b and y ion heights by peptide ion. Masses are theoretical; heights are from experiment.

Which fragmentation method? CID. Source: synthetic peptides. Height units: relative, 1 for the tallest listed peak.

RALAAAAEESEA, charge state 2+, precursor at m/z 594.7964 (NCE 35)
MZ 219.098 INT 0.02 "y2"
MZ 306.130 INT 0.06 "y3"
MZ 377.714 INT 0.02 "b8++"
MZ 412.267 INT 0.08 "b4"
MZ 435.172 INT 0.06 "y4"
MZ 442.235 INT 0.06 "b9++"
MZ 483.304 INT 0.20 "b5"
MZ 485.751 INT 0.11 "b10++"
MZ 550.273 INT 1.00 "b11++"
MZ 554.341 INT 0.14 "b6"
MZ 564.215 INT 0.11 "y5"
MZ 625.378 INT 0.19 "b7"
MZ 635.252 INT 0.07 "y6"
MZ 706.289 INT 0.05 "y7"
MZ 754.421 INT 0.17 "b8"
MZ 777.326 INT 0.06 "y8"
MZ 883.463 INT 0.27 "b9"
MZ 961.447 INT 0.01 "y10"
MZ 970.495 INT 0.12 "b10"

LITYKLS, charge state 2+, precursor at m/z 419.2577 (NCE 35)
MZ 227.175 INT 0.32 "b2"
MZ 328.223 INT 0.03 "b3"
MZ 366.736 INT 0.01 "b6++"
MZ 510.292 INT 0.05 "y4"
MZ 611.340 INT 1.00 "y5"
MZ 724.424 INT 0.01 "y6"
MZ 732.465 INT 0.03 "b6"

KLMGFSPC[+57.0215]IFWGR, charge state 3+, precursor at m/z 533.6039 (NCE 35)
MZ 175.119 INT 0.04 "y1"
MZ 187.117 INT 0.02 "b3++"
MZ 215.628 INT 0.02 "b4++"
MZ 232.140 INT 0.13 "y2"
MZ 242.186 INT 0.02 "b2"
MZ 283.148 INT 0.21 "y4++"
MZ 332.678 INT 0.02 "b6++"
MZ 339.690 INT 0.11 "y5++"
MZ 373.227 INT 0.05 "b3"
MZ 381.204 INT 0.02 "b7++"
MZ 418.220 INT 0.55 "y3"
MZ 419.705 INT 0.14 "y6++"
MZ 430.248 INT 0.04 "b4"
MZ 461.220 INT 0.42 "b8++"
MZ 468.231 INT 0.74 "y7++"
MZ 511.747 INT 0.63 "y8++"
MZ 517.762 INT 0.55 "b9++"
MZ 565.288 INT 1.00 "y4"
MZ 577.317 INT 0.58 "b5"
MZ 585.282 INT 0.17 "y9++"
MZ 591.296 INT 0.41 "b10++"
MZ 613.792 INT 0.06 "y10++"
MZ 664.349 INT 0.43 "b6"
MZ 678.372 INT 0.41 "y5"
MZ 679.313 INT 0.24 "y11++"
MZ 684.336 INT 0.17 "b11++"
MZ 712.846 INT 0.04 "b12++"
MZ 735.855 INT 0.03 "y12++"
MZ 761.401 INT 0.01 "b7"
MZ 838.403 INT 0.04 "y6"
MZ 921.432 INT 0.12 "b8"
MZ 935.456 INT 0.03 "y7"
MZ 1034.516 INT 0.12 "b9"

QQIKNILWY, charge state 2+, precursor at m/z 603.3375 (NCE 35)
MZ 182.081 INT 0.02 "y1"
MZ 368.160 INT 0.16 "y2"
MZ 481.245 INT 0.04 "y3"
MZ 512.801 INT 0.25 "b8++"
MZ 594.329 INT 1.00 "y4"
MZ 708.372 INT 0.05 "y5"
MZ 725.430 INT 0.02 "b6"
MZ 836.466 INT 0.03 "y6"
MZ 838.515 INT 0.12 "b7"
MZ 949.551 INT 0.02 "y7"
MZ 1024.594 INT 0.02 "b8"

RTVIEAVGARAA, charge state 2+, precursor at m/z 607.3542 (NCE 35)
MZ 258.156 INT 0.02 "b2"
MZ 317.193 INT 0.02 "y3"
MZ 357.224 INT 0.03 "b3"
MZ 385.232 INT 0.02 "b7++"
MZ 388.230 INT 0.02 "y4"
MZ 413.743 INT 0.04 "b8++"
MZ 445.252 INT 0.09 "y5"
MZ 449.261 INT 0.02 "b9++"
MZ 470.309 INT 0.06 "b4"
MZ 478.780 INT 0.02 "y10++"
MZ 527.312 INT 0.78 "b10++"
MZ 529.304 INT 0.04 "y11++"
MZ 544.320 INT 0.08 "y6"
MZ 562.830 INT 0.32 "b11++"
MZ 599.351 INT 1.00 "b5"
MZ 615.357 INT 0.35 "y7"
MZ 670.388 INT 0.13 "b6"
MZ 744.400 INT 0.11 "y8"
MZ 769.457 INT 0.30 "b7"
MZ 826.478 INT 0.14 "b8"
MZ 857.484 INT 0.10 "y9"
MZ 897.515 INT 0.17 "b9"
MZ 956.552 INT 0.17 "y10"
MZ 1057.600 INT 0.27 "y11"

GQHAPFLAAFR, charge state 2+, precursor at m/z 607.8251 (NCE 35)
MZ 322.187 INT 0.02 "y2"
MZ 323.146 INT 0.15 "b3"
MZ 376.198 INT 0.02 "b7++"
MZ 393.224 INT 0.03 "y3"
MZ 394.183 INT 0.37 "b4"
MZ 446.756 INT 0.01 "y8++"
MZ 464.262 INT 0.04 "y4"
MZ 491.236 INT 0.01 "b5"
MZ 515.285 INT 0.69 "y9++"
MZ 577.346 INT 0.02 "y5"
MZ 579.314 INT 0.07 "y10++"
MZ 724.414 INT 0.02 "y6"
MZ 751.389 INT 0.01 "b7"
MZ 821.467 INT 1.00 "y7"
MZ 822.426 INT 0.26 "b8"
MZ 892.504 INT 0.34 "y8"
MZ 893.463 INT 0.12 "b9"
MZ 1029.563 INT 0.06 "y9"
MZ 1040.531 INT 0.02 "b10"

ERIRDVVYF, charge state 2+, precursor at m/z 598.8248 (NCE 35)
MZ 278.172 INT 0.08 "b4++"
MZ 286.151 INT 0.07 "b2"
MZ 329.150 INT 0.42 "y2"
MZ 335.685 INT 0.98 "b5++"
MZ 385.219 INT 0.12 "b6++"
MZ 399.235 INT 0.05 "b3"
MZ 428.218 INT 0.04 "y3"
MZ 434.754 INT 0.27 "b7++"
MZ 516.285 INT 0.53 "b8++"
MZ 527.286 INT 0.13 "y4"
MZ 534.303 INT 1.00 "y8++"
MZ 555.336 INT 0.26 "b4"
MZ 642.313 INT 0.03 "y5"
MZ 670.363 INT 0.23 "b5"
MZ 769.432 INT 0.04 "b6"
MZ 798.414 INT 0.02 "y6"
MZ 868.500 INT 0.02 "b7"
MZ 911.499 INT 0.10 "y7"
MZ 1031.563 INT 0.04 "b8"

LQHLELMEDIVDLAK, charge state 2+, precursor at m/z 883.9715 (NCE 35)
MZ 331.234 INT 0.04 "y3"
MZ 379.209 INT 0.08 "b3"
MZ 446.261 INT 0.05 "y4"
MZ 492.293 INT 0.06 "b4"
MZ 545.329 INT 0.03 "y5"
MZ 555.268 INT 0.01 "b9++"
MZ 621.336 INT 0.10 "b5"
MZ 658.413 INT 0.06 "y6"
MZ 718.858 INT 0.02 "b12++"
MZ 734.420 INT 0.13 "b6"
MZ 763.400 INT 1.00 "y13++"
MZ 773.440 INT 0.09 "y7"
MZ 775.400 INT 0.01 "b13++"
MZ 810.919 INT 0.01 "b14++"
MZ 827.429 INT 0.01 "y14++"
MZ 865.460 INT 0.09 "b7"
MZ 902.483 INT 0.11 "y8"
MZ 994.503 INT 0.05 "b8"
MZ 1033.523 INT 0.22 "y9"
MZ 1109.530 INT 0.05 "b9"
MZ 1146.608 INT 0.21 "y10"
MZ 1222.614 INT 0.05 "b10"
MZ 1275.650 INT 0.29 "y11"
MZ 1321.682 INT 0.05 "b11"
MZ 1388.734 INT 0.15 "y12"
MZ 1436.709 INT 0.05 "b12"
MZ 1525.793 INT 0.07 "y13"
MZ 1549.793 INT 0.03 "b13"
MZ 1620.830 INT 0.02 "b14"

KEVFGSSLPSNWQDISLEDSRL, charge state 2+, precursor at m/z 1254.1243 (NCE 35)
MZ 375.235 INT 0.10 "y3"
MZ 490.262 INT 0.04 "y4"
MZ 504.282 INT 0.03 "b4"
MZ 561.303 INT 0.02 "b5"
MZ 573.793 INT 0.01 "b11++"
MZ 619.305 INT 0.05 "y5"
MZ 648.335 INT 0.03 "b6"
MZ 732.389 INT 0.06 "y6"
MZ 735.367 INT 0.03 "b7"
MZ 819.421 INT 0.27 "y7"
MZ 830.402 INT 0.11 "y14++"
MZ 848.451 INT 0.28 "b8"
MZ 932.505 INT 0.35 "y8"
MZ 945.504 INT 0.02 "b9"
MZ 1002.487 INT 0.01 "y18++"
MZ 1009.497 INT 0.01 "b18++"
MZ 1032.536 INT 0.03 "b10"
MZ 1047.532 INT 0.14 "y9"
MZ 1067.010 INT 0.02 "b19++"
MZ 1076.021 INT 0.02 "y19++"
MZ 1110.526 INT 0.01 "b20++"
MZ 1146.579 INT 0.05 "b11"
MZ 1175.590 INT 0.12 "y10"
MZ 1188.577 INT 0.27 "b21++"
MZ 1190.077 INT 0.07 "y21++"
MZ 1332.658 INT 0.04 "b12"
MZ 1361.670 INT 0.11 "y11"
MZ 1460.717 INT 0.05 "b13"
MZ 1475.713 INT 0.04 "y12"
MZ 1562.745 INT 0.04 "y13"
MZ 1575.744 INT 0.20 "b14"
MZ 1659.797 INT 1.00 "y14"
MZ 1688.828 INT 0.14 "b15"
MZ 1772.881 INT 0.11 "y15"
MZ 1775.860 INT 0.03 "b16"
MZ 1859.913 INT 0.07 "y16"
MZ 1888.944 INT 0.04 "b17"
MZ 1946.945 INT 0.04 "y17"

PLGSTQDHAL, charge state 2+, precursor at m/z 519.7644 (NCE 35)
MZ 203.139 INT 0.04 "y2"
MZ 211.144 INT 0.19 "b2"
MZ 268.166 INT 0.05 "b3"
MZ 340.198 INT 0.06 "y3"
MZ 355.198 INT 0.05 "b4"
MZ 414.696 INT 0.02 "y8++"
MZ 418.698 INT 0.31 "b8++"
MZ 454.217 INT 0.53 "b9++"
MZ 455.225 INT 0.07 "y4"
MZ 456.245 INT 0.06 "b5"
MZ 471.238 INT 0.10 "y9++"
MZ 583.283 INT 0.03 "y5"
MZ 584.304 INT 0.03 "b6"
MZ 684.331 INT 0.10 "y6"
MZ 699.331 INT 0.07 "b7"
MZ 771.363 INT 0.07 "y7"
MZ 828.385 INT 1.00 "y8"
MZ 836.390 INT 0.08 "b8"
MZ 907.427 INT 0.01 "b9"
MZ 941.469 INT 0.13 "y9"

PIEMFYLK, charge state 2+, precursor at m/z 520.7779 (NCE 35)
MZ 211.144 INT 0.15 "b2"
MZ 260.197 INT 0.02 "y2"
MZ 340.187 INT 0.07 "b3"
MZ 423.260 INT 0.03 "y3"
MZ 471.227 INT 0.04 "b4"
MZ 570.329 INT 0.06 "y4"
MZ 618.296 INT 0.02 "b5"
MZ 701.369 INT 0.17 "y5"
MZ 781.359 INT 0.04 "b6"
MZ 830.412 INT 1.00 "y6"
MZ 894.443 INT 0.04 "b7"
MZ 943.496 INT 0.14 "y7"

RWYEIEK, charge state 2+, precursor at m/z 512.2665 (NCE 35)
MZ 147.113 INT 0.05 "y1"
MZ 276.155 INT 0.14 "y2"
MZ 318.150 INT 0.01 "b4++"
MZ 343.188 INT 0.03 "b2"
MZ 389.239 INT 0.31 "y3"
MZ 434.216 INT 0.04 "y6++"
MZ 439.214 INT 0.02 "b6++"
MZ 506.251 INT 0.18 "b3"
MZ 518.282 INT 0.01 "y4"
MZ 635.294 INT 0.71 "b4"
MZ 681.345 INT 0.04 "y5"
MZ 748.378 INT 0.72 "b5"
MZ 867.425 INT 0.06 "y6"
MZ 877.420 INT 1.00 "b6"